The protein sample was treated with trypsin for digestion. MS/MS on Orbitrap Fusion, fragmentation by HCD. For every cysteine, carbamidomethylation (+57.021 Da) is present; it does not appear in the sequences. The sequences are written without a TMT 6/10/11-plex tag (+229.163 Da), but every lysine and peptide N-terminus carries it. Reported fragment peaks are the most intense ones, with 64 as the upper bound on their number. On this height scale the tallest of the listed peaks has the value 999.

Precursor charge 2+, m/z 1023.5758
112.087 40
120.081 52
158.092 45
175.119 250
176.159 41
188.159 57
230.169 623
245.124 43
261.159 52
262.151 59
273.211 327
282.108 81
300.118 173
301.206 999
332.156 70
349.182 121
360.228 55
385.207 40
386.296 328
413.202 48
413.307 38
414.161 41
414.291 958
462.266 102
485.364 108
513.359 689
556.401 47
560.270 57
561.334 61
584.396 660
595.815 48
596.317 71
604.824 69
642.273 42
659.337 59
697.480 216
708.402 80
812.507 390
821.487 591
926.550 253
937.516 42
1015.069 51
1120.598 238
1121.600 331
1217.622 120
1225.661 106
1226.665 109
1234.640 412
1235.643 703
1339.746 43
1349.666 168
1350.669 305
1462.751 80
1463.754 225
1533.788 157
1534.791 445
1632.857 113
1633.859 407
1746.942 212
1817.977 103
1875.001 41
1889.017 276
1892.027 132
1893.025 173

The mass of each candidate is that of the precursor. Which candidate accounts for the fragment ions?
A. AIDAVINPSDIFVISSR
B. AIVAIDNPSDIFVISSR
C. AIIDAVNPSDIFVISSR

AIVAIDNPSDIFVISSR, candidate B.

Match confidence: confident, 99%
Labelled peaks: {"Imm-R-NH3": 112.09, "Imm-F": 120.08, "y1-NH3": 158.09, "y1": 175.12, "cleaved tag": 230.17, "y2-NH3": 245.12, "internal IF": 261.16, "y2": 262.15, "a1": 273.21, "internal PSD-H2O": 282.11, "internal PSD": 300.12, "b1": 301.21, "y3-NH3": 332.16, "y3": 349.18, "internal IFV": 360.23, "a2": 386.30, "internal PSDI": 413.20, "internal DNPS": 414.16, "b2": 414.29, "y4": 462.27, "a3": 485.36, "b3": 513.36, "a4": 556.40, "internal PSDIF": 560.27, "y5": 561.33, "b4": 584.40, "internal PSDIFV": 659.34, "b5": 697.48, "y6": 708.40, "b6": 812.51, "y7": 821.49, "b7": 926.55, "p-NH3^2": 1015.07, "y10": 1120.60, "y10 isotope": 1121.60, "y11-NH3": 1217.62, "b10": 1225.66, "b10 isotope": 1226.67, "y11": 1234.64, "y12": 1349.67, "y13": 1462.75, "y14": 1533.79, "y15": 1632.86}